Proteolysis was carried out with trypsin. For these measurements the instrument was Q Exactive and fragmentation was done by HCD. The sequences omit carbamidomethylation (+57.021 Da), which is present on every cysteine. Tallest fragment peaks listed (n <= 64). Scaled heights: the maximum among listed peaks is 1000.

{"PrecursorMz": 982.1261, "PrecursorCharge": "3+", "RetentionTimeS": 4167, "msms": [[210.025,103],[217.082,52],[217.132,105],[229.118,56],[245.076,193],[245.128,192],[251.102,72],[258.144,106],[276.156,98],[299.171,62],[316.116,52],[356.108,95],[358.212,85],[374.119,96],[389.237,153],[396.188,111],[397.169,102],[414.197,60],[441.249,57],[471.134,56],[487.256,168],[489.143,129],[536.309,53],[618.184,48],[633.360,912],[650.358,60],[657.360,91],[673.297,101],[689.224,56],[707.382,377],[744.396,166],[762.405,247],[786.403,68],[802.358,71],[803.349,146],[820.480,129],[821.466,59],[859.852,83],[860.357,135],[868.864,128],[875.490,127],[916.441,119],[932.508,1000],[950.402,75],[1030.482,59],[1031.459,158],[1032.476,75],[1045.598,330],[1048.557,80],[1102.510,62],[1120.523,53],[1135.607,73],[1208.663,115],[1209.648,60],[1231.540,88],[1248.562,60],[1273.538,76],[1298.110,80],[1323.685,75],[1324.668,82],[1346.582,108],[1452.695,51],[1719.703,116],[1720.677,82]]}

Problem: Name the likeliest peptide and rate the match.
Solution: QGLDYKDIDAEDEEDYLGIEPFIEK
Match probability: 0.99

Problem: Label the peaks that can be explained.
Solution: {"276.156": "y2", "389.237": "y3", "536.309": "y4", "633.360": "y5", "762.405": "y6", "875.490": "y7", "932.508": "y8", "1045.598": "y9", "1208.663": "y10", "1323.685": "y11", "1120.523": "y19 2+", "299.171": "b3", "414.197": "b4", "1248.562": "b11", "868.864": "b15 2+", "950.402": "b16 2+", "258.144": "y2-H2O", "744.396": "y6-H2O", "396.188": "b4-H2O", "397.169": "b4-NH3", "803.349": "b7-NH3", "916.441": "b8-NH3", "1030.482": "b9-H2O", "1031.459": "b9-NH3", "1102.510": "b10-NH3", "1231.540": "b11-NH3", "1346.582": "b12-NH3", "673.297": "b12-H2O 2+", "1719.703": "b15-NH3", "859.852": "b15-H2O 2+", "860.357": "b15-NH3 2+", "217.082": "int. ED-CO", "217.132": "int. PF-CO", "229.118": "int. LD", "245.076": "int. ED", "245.128": "int. PF", "316.116": "int. DAE", "356.108": "int. EDE-H2O", "358.212": "int. PFI", "374.119": "int. EDE", "487.256": "int. IEPF"}

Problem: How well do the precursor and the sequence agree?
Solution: Since the calculated m/z is 982.1256, the error works out to +0.5 ppm.

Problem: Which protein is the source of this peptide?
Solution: S5 DRBM domain-containing protein (At1g64880, A0A178WD24), residues 101 to 125 (shared; other genes: 2).

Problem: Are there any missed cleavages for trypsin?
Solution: Yes, 1; the enzyme did not cut after K6.

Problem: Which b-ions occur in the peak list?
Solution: b3, b4, b11, b15 and b16.